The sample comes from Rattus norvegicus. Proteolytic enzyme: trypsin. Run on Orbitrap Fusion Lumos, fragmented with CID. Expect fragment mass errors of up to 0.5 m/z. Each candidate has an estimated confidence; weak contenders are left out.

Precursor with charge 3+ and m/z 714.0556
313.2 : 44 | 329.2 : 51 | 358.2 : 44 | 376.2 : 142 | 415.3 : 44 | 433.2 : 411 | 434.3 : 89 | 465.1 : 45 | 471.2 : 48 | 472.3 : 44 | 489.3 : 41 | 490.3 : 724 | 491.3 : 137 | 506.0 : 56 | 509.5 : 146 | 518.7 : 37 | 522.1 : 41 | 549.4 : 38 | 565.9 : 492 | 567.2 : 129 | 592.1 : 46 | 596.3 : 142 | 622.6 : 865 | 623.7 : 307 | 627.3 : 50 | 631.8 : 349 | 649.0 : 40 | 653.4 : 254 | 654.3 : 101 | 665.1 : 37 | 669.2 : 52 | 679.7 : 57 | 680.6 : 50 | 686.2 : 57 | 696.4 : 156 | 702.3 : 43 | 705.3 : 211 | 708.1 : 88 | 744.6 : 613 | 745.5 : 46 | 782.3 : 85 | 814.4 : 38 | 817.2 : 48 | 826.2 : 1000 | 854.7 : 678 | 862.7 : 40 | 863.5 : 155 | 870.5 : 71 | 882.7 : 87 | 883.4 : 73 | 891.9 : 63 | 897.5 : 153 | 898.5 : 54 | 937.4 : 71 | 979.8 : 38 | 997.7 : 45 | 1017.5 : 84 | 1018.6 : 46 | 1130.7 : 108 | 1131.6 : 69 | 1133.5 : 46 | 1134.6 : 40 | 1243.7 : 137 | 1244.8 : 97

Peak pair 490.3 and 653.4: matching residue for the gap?
The gap amounts to 163.1; the matching residue is tyrosine (Y) at residue mass 163.1.

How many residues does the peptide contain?
15 residues in total.

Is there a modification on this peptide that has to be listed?
Yes. Reportable: a TMT 6/10/11-plex tag on the N-terminus and a TMT 6/10/11-plex tag on K15.

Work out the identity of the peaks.
- 376.2: y1
- 433.2: y2
- 490.3: y3
- 653.4: y4
- 782.3: y5
- 897.5: y6
- 506.0: y7^2
- 814.4: y12^2
- 329.2: b1
- 870.5: b6
- 1017.5: b7
- 509.5: b7^2
- 1130.7: b8
- 565.9: b8^2
- 1243.7: b9
- 622.6: b9^2
- 744.6: b11^2
- 826.2: b12^2
- 854.7: b13^2
- 882.7: b14^2
- 358.2: y1-H2O
- 415.3: y2-H2O
- 708.1: prec-H2O^3
- 434.3: y2 M+1
- 491.3: y3 M+1
- 654.3: y4 M+1
- 898.5: y6 M+1
- 1018.6: b7 M+1
- 1131.6: b8 M+1
- 1244.8: b9 M+1

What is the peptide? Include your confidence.
1. [TMT6plex]-VPSDELFLIDEYGGK[TMT6plex], confident